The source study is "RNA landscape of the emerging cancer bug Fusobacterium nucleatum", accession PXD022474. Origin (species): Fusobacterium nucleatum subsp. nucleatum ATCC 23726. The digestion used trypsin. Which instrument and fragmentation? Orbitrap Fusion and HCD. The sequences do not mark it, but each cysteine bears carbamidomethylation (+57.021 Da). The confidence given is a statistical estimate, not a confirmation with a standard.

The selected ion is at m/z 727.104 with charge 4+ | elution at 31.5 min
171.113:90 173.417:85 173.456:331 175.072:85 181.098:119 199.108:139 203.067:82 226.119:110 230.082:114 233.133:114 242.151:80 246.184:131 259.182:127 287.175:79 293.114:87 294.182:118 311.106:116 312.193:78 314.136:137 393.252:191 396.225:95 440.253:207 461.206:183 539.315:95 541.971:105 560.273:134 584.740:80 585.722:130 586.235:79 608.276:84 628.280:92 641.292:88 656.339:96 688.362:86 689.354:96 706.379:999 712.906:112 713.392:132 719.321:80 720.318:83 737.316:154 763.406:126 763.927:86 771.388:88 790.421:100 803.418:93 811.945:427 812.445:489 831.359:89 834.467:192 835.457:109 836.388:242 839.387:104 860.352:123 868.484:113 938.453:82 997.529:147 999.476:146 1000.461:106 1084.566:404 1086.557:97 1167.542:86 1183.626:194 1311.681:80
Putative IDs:
#1 DSNKYEVYM[Oxidation]LPTLQVSYKPTDFVK + an aluminium ion in place of three protons (+23.958 Da) (site open) | 90%
Protein match: Major outer membrane protein (HMPREF0397_1003, D5RCR8)
Explained peaks: 246.184 [y2]; 393.252 [y3]; 706.379 [y6]; 834.467 [y7]; 997.529 [y8]; 1084.566 [y9]; 1183.626 [y10]; 1311.681 [y11]; 656.339 [y11 2+]; 712.906 [y12 2+]; 763.406 [y13 2+]; 811.945 [y14 2+]; 868.484 [y15 2+]; 203.067 [b2]; 608.276 [b5]; 860.352 [b7]; 585.722 [b9 2+]; 688.362 [y6-H2O]; 689.354 [y6-NH3]; 803.418 [y14-NH3 2+]; 175.072 [a2]; 171.113 [internal-PT-CO]; 181.098 [internal-PT-H2O]; 199.108 [internal-PT]; 242.151 [internal-LQ]; 294.182 [internal-LPT-H2O]; 311.106 [internal-YM[Oxidation]]; 312.193 [internal-LPT]; 314.136 [internal-PTD]; 440.253 [internal-PTLQ]; 461.206 [internal-PTDF]; 560.273 [internal-PTDFV]; 812.445 [y14 2+ isotope]